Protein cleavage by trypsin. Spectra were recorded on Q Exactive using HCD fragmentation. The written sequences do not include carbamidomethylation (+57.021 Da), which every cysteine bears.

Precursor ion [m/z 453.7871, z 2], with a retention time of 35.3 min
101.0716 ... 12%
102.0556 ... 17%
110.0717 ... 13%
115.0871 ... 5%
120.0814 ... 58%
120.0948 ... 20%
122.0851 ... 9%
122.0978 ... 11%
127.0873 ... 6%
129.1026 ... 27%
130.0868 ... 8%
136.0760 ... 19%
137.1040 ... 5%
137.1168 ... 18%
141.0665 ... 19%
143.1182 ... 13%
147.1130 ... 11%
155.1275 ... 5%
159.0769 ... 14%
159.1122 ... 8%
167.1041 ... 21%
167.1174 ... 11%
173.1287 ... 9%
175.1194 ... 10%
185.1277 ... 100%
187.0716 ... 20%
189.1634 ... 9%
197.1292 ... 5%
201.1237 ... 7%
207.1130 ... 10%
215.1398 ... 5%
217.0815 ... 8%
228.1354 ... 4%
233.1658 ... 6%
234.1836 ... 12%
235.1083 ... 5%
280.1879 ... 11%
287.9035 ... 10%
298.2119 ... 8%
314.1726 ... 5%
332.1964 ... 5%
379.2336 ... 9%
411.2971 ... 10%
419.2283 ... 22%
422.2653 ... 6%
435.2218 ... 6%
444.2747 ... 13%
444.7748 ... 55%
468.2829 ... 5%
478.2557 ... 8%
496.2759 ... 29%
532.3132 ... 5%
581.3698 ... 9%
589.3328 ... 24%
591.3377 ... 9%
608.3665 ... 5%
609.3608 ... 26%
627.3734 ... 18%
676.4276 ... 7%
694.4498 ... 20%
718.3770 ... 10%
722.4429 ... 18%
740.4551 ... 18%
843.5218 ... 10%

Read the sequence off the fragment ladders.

The precursor, m/z 453.7871 with charge state 2+, has neutral mass 905.560 Da.

Start at 19.018 (water plus a proton) and follow the y series from the C-terminus:
y1 185.1277: +166.1099 = R(+10.01)
y2 298.2119: +113.0842 = L/I
y3 411.2971: +113.0852 = L/I
y5 627.3734: +216.0763 = possibly D + T, or E + S (order not shown)
y6 740.4551: +113.0817 = L/I
Gap between the last y ion and the whole peptide (MH+): 166.11 = R(+10.01)

Reading the b ions from the N-terminus, with a proton (1.007) as the start:
b ion 496.2759: +495.2686 = a gap (residues unknown)
b ion 609.3608: +113.0849 = L/I
b ion 722.4429: +113.0821 = L/I
MH+ less water exceeds the last b ion by 166.11, corresponding to R(+10.01)

Partial sequence: R[+10.0083]L[216.0763]LLR[+10.0083]. L is written for L/I.

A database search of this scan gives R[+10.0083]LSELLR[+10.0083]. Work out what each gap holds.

The gap of 216.0763 is SE, calculated 216.075.
The whole peptide comes to 905.556 Da, against 905.560 measured.

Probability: 99%
Interpreted peaks:
ion	m/z
y1	185.1277
y2	298.2119
y3	411.2971
y5	627.3734
y6	740.4551
b4	496.2759
b5	609.3608
b6	722.4429
y1-H2O	167.1174
a4	468.2829
a5	581.3698
a6	694.4498
E immonium	102.0556